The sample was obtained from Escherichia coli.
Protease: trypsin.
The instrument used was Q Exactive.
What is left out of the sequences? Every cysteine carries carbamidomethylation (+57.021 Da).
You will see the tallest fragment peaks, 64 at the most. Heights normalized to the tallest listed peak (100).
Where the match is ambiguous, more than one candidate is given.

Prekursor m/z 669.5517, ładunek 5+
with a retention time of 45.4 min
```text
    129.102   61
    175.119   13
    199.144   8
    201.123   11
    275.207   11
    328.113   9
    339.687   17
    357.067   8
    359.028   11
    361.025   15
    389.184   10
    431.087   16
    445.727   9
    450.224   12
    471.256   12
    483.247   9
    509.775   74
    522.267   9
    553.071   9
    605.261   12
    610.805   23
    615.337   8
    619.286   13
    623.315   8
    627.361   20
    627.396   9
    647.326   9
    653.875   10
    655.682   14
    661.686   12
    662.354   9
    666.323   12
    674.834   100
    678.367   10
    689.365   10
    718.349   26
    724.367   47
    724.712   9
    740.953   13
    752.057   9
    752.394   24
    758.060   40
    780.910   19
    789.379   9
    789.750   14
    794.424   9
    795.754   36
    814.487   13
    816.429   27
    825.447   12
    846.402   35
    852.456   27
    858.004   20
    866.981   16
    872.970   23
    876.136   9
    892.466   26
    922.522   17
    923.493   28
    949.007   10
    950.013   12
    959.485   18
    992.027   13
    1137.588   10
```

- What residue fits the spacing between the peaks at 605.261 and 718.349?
  The distance between the peaks is 113.088, which fits the residue mass of leucine or isoleucine (L/I), 113.084.

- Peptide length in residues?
  The peptide has 31 residues.

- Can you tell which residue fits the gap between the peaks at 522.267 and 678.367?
  Spacing 156.100 -> arginine (R), residue mass 156.101.

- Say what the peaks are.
  175.12 y1, 522.27 y4, 678.37 y5, 339.69 y5^2+, 445.73 y7^2+, 509.78 y8^2+, 610.81 y10^2+, 674.83 y12^2+, 450.22 y12^3+, 724.37 y13^2+, 483.25 y13^3+, 780.91 y14^2+, 816.43 y15^2+, 872.97 y16^2+, 923.49 y17^2+, 992.03 y18^2+, 661.69 y18^3+, 758.06 y21^3+, 795.75 y22^3+, 852.46 y24^3+, 876.14 y25^3+, 389.18 b3, 605.26 b5, 718.35 b6, 789.38 b7, 846.40 b8, 959.49 b9, 892.47 b17^2+, 949.01 b18^2+, 666.32 y12-NH3^2+

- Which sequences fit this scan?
  1) MKETDIAGILTSTHTIALVGASDKPDRPSYR [99%]

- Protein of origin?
  Uncharacterized protein YccU (yccU, P75874), residues 1 to 31.

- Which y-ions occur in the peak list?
  y1, y4, y5, y7, y8, y10, y12, y13, y14, y15, y16, y17, y18, y21, y22, y24 and y25.

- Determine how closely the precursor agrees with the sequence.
  -0.6 ppm, based on a calculated m/z of 669.5521.